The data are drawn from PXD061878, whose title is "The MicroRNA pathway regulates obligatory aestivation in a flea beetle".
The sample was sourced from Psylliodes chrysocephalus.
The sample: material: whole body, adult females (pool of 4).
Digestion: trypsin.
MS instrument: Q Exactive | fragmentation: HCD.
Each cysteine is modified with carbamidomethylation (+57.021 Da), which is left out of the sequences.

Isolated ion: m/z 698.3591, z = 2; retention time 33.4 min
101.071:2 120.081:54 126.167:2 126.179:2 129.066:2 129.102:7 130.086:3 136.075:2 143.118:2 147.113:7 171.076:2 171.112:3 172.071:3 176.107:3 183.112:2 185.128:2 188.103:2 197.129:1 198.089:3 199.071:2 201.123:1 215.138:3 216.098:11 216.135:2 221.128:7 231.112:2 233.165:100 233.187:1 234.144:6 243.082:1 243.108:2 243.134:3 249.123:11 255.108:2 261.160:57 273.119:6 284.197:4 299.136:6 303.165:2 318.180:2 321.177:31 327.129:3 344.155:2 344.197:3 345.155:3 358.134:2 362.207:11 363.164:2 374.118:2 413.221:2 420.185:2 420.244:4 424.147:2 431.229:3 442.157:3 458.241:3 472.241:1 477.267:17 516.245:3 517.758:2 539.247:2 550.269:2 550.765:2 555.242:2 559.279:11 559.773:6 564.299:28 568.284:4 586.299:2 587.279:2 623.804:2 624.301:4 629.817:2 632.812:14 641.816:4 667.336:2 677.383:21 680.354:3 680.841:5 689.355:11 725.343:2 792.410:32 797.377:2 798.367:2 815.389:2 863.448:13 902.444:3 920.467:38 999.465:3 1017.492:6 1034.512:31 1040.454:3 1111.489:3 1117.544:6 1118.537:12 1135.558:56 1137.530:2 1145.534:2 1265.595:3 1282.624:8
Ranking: {"IFTNGADLSGVSSK": "confident, 99%"}
Error: -0.4 ppm
Bonds covered: 13 of 13
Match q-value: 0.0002
Precursor neutral mass: 1394.704 Da
Fragment assignments: 101.07 is int(GA-CO), 120.08 is imm(F), 129.07 is int(GA), 129.10 is y1-H2O, 130.09 is y1-NH3, 147.11 is y1, 172.07 is int(NG), 183.11 is int(LS-H2O), 188.10 is int(TN-CO), 198.09 is int(TN-H2O), 201.12 is int(LS), 216.10 is int(TN), 216.14 is y2-H2O, 221.13 is int(FT-CO), 231.11 is int(FT-H2O), 233.17 is a2, 234.14 is y2, 243.11 is int(NGA), 249.12 is int(FT), 255.11 is int(TNG-H2O), 261.16 is b2, 273.12 is int(TNG), 303.17 is y3-H2O, 321.18 is y3, 344.16 is int(TNGA), 344.20 is b3-H2O, 345.16 is int(FTN-H2O), 358.13 is int(NGAD), 362.21 is b3, 363.16 is int(FTN), 420.19 is int(FTNG), 420.24 is y4, 458.24 is b4-H2O, 477.27 is y5, 516.25 is b5-NH3, 517.76 is y11²⁺, 559.28 is y12-H2O²⁺, 559.77 is y12-NH3²⁺, 564.30 is y6, 568.28 is y12²⁺, 586.30 is b6-H2O, 587.28 is b6-NH3, 632.81 is y13-H2O²⁺, 641.82 is y13²⁺, 677.38 is y7, 689.36 is parent-H2O²⁺, 792.41 is y8, 815.39 is b8-NH3, 863.45 is y9, 920.47 is y10, 1017.49 is y11-NH3, 1034.51 is y11, 1117.54 is y12-H2O, 1118.54 is y12-NH3, 1135.56 is y12, 1265.60 is y13-NH3, 1282.62 is y13